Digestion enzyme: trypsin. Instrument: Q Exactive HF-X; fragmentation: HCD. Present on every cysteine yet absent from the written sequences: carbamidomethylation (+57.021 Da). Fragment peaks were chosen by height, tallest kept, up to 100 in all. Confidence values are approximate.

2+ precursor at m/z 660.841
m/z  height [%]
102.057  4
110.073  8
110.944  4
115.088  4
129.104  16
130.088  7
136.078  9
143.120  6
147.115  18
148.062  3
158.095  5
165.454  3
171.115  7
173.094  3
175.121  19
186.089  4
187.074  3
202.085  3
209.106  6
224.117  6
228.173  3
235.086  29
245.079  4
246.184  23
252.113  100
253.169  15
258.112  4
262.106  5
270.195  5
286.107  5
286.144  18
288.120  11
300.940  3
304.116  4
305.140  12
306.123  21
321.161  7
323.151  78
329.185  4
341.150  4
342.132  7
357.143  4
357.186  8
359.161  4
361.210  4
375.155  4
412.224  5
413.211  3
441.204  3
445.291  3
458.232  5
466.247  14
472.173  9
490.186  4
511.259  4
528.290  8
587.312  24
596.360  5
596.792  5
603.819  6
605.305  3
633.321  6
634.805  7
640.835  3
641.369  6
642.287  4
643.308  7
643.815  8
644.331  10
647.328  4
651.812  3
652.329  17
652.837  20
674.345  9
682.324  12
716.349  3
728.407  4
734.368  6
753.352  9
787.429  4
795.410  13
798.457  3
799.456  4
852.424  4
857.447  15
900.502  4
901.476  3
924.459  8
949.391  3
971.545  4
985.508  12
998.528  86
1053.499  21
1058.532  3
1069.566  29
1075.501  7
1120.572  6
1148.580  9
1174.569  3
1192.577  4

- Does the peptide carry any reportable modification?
  Negative.

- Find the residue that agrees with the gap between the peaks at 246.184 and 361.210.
  For a gap of 115.026, the match is aspartate (D), with residue mass 115.027.

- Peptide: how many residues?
  It has 12 residues.

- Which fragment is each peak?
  [(147.115, "y1"), (246.184, "y2"), (361.210, "y3"), (587.312, "y5"), (674.345, "y6"), (787.429, "y7"), (901.476, "y8"), (998.528, "y9"), (1069.566, "y10"), (603.819, "y11++"), (252.113, "b2"), (323.151, "b3"), (647.328, "b6"), (734.368, "b7"), (1075.501, "b10"), (1174.569, "b11"), (129.104, "y1-H2O"), (130.088, "y1-NH3"), (228.173, "y2-H2O"), (235.086, "b2-NH3"), (305.140, "b3-H2O"), (306.123, "b3-NH3"), (224.117, "a2"), (652.329, "precursor-NH3++"), (209.106, "internal HA"), (245.079, "internal ED"), (342.132, "internal PED"), (412.224, "internal PNLS"), (441.204, "internal PEDV"), (102.057, "imm E"), (110.073, "imm H")]

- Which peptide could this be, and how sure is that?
  NHAPNLSPEDVK 0.99